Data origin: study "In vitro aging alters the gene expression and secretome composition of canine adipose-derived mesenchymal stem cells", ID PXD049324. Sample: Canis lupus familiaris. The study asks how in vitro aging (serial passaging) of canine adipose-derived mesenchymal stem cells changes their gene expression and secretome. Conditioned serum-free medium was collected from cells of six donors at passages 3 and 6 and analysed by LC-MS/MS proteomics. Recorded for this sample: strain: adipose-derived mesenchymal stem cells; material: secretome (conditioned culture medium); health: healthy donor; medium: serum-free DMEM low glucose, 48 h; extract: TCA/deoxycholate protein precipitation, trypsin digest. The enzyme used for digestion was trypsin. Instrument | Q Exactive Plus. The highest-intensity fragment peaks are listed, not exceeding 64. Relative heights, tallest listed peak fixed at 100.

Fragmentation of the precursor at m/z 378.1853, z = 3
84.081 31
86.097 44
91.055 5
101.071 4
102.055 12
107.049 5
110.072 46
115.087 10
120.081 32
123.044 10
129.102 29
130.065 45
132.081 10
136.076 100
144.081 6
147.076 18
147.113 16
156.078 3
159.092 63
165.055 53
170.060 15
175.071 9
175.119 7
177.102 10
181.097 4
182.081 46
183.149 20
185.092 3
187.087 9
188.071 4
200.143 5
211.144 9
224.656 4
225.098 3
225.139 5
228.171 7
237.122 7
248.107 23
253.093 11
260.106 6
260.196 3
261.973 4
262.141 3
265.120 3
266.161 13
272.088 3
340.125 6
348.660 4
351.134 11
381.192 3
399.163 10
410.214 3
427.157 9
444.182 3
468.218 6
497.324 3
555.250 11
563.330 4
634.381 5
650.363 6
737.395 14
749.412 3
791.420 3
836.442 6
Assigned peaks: 182.08 is y1+ +Y, 175.07 is b2+ +SS, 427.16 is b4+ +DH, 555.25 is b5+ +K, 272.09 is b3-H2O+, 147.08 is a2+, 399.16 is a4+, 340.13 is int(SDH), 468.22 is int(SDHK), 84.08 is imm K-NH3, 86.10 is imm L/I, 110.07 is imm H, 136.08 is imm Y, 159.09 is imm W
Interpretation: SSDHKPIWY
P(correct): 0.65
Other candidates: anything else, 0.35